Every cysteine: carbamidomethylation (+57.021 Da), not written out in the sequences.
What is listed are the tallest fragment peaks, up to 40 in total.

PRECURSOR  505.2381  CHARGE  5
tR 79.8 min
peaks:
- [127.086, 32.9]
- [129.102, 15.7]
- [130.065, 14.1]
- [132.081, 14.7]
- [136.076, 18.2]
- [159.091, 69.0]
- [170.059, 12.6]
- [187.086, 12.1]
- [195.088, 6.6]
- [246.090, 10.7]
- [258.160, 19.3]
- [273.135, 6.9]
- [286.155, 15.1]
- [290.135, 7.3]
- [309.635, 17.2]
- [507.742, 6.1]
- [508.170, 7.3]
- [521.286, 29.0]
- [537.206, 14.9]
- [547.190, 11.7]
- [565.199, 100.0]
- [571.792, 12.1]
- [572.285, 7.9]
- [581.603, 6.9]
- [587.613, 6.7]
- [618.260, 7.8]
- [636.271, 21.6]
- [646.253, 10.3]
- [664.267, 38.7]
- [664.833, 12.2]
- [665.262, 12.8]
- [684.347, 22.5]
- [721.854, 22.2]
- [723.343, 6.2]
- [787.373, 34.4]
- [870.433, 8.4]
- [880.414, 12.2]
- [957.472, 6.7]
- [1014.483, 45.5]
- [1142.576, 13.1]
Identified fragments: 521.286: y4; 684.347: y5; 870.433: y6; 1014.483: y8; 507.742: y8++; 1142.576: y9; 571.792: y9++; 664.833: y10++; 721.854: y11++; 787.373: y12++; 880.414: y13++; 195.088: b2; 565.199: b6; 664.267: b7; 129.102: y1-H2O; 547.190: b6-H2O; 646.253: b7-H2O; 537.206: a6; 636.271: a7; 246.090: internal MN; 258.160: internal VW-CO; 286.155: internal VW; 136.076: imm. Y; 159.091: imm. W
Rank 1: HGT(-18.01)DDGVVWMNWKGSWYSMRK (very low, 35%); HGTDD(-18.01)GVVWMNWKGSWYSMRK (very low, 25%); HGTD(-18.01)DGVVWMNWKGSWYSMRK (very low, 25%)
Species: Homo sapiens
Precursor neutral mass: 2521.154 Da

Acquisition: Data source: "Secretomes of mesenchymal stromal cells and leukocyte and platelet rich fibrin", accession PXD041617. The sample originates from Homo sapiens. Experimental condition: material: L-PRF conditioned medium; extract: conditioned medium, 3 kDa ultrafiltration. The digest was prepared with trypsin. Spectra were recorded on LTQ Orbitrap Elite using HCD fragmentation.